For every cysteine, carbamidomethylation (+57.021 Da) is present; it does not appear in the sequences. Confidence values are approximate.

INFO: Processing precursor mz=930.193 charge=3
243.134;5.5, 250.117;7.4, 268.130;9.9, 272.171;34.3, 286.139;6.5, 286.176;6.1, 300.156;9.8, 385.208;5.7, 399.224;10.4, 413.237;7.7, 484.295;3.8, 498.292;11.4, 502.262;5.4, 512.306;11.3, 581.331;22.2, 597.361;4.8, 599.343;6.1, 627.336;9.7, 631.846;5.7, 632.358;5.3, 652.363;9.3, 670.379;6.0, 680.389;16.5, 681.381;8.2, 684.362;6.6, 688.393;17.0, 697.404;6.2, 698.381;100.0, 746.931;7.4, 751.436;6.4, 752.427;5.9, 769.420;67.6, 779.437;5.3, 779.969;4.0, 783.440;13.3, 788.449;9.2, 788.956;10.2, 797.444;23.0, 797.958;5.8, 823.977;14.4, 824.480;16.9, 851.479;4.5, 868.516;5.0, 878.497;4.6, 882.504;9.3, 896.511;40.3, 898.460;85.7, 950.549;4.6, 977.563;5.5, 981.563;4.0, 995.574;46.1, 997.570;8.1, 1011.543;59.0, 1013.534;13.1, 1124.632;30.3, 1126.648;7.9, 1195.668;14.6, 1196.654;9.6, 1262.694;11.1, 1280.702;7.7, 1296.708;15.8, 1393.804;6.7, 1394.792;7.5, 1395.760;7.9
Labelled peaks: 272.171 is y2, 502.262 is y4, 698.381 is y6, 769.420 is y7, 385.208 is y7++, 898.460 is y8, 1011.543 is y9, 1124.632 is y10, 1195.668 is y11, 1296.708 is y12, 1395.760 is y13, 300.156 is b3, 413.237 is b4, 512.306 is b5, 627.336 is b6, 684.362 is b7, 797.444 is b8, 896.511 is b9, 995.574 is b10, 1280.702 is b13, 1393.804 is b14, 779.437 is b8-H2O, 878.497 is b9-H2O, 977.563 is b10-H2O, 1262.694 is b13-H2O, 868.516 is a9, 1394.792 is p++, 243.134 is internal-EL, 286.139 is internal-DGL, 286.176 is internal-TAI, 399.224 is internal-GELV, 498.292 is internal-PSTLV
Call: LGELVDGLVVPSTLVTAILEAPVTEPR
Match probability: 0.99
Calculated mass: 2787.5634 Da
Explained intensity: 70%
Cleavages seen: 19 of 26
Protein match: Vacuolar protein sorting-associated protein 52 homolog (Vps52, A0A8C2M3P1)
Residues: 168-194
Species: Cricetulus griseus
Neutral mass: 2787.557 Da

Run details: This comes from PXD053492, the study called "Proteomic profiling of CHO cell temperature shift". This one is from Cricetulus griseus. Recorded for this sample: strain: CHO-K1 (monoclonal antibody producing); material: cells; medium: SFM-II; treatment: 37 °C (no shift). Enzyme: trypsin. Spectra were recorded on Orbitrap Eclipse using HCD fragmentation.